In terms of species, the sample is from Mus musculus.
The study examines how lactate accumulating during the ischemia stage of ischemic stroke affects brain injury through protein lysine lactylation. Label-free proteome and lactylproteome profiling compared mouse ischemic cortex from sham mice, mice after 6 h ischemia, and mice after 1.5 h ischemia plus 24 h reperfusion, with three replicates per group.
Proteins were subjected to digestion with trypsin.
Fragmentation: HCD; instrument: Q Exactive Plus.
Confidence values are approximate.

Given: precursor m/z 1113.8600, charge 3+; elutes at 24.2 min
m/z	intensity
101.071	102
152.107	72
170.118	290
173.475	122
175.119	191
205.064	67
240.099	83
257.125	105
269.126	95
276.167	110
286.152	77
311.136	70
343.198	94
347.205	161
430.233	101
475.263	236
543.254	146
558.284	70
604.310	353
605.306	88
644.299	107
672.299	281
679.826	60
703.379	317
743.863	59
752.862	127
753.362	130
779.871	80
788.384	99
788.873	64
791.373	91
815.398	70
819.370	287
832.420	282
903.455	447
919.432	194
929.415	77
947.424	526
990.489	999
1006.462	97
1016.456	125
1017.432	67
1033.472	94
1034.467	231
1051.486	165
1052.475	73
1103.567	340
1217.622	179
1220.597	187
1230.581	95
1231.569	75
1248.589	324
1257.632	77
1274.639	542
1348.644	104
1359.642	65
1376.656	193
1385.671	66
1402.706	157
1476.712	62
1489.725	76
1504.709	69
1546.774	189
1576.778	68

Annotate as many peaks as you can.
  101.071 Q immonium
  175.119 y1
  205.064 M[+15.9949]G internal
  257.125 QQ internal
  269.126 b2-NH3
  276.167 y2
  286.152 b2
  343.198 K[+86.0368]Q internal
  347.205 y3
  430.233 QSK[+86.0368] internal
  475.263 y4
  543.254 b4
  604.310 y5
  644.299 a5
  672.299 b5
  679.826 b10-H2O 2+
  703.379 y6
  743.863 b11-H2O 2+
  752.862 b11 2+
  753.362 b11 2+ M+1
  779.871 b12-NH3 2+
  788.384 b12 2+
  791.373 a6
  815.398 y7-NH3
  819.370 b6
  832.420 y7
  903.455 y8
  919.432 a7
  929.415 b7-H2O
  947.424 b7
  990.489 y9
  1006.462 a8
  1016.456 b8-H2O
  1017.432 b8-NH3
  1033.472 b17 2+
  1034.467 b8
  1103.567 y10
  1217.622 y11
  1220.597 a9
  1230.581 b9-H2O
  1231.569 b9-NH3
  1248.589 b9
  1257.632 y12-NH3
  1274.639 y12
  1359.642 b10-NH3
  1376.656 b10
  1385.671 y13-NH3
  1402.706 y13
  1476.712 a11
  1489.725 y14
  1504.709 b11
  1546.774 y15

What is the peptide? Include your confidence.
EREQEFQSK[+86.0368]QQAAM[+15.9949]GSQGNLSAEVEQATR
Assignment confidence: 0.90
Other possibilities: none in contention

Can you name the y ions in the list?
y1, y2, y3, y4, y5, y6, y7, y8, y9, y10, y11, y12, y13, y14 and y15.

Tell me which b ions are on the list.
b2, b4, b5, b6, b7, b8, b9, b10, b11, b12 and b17.

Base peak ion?
m/z 990.489 is identified as y9, representing the last 9 residues (SAEVEQATR), charge 1+.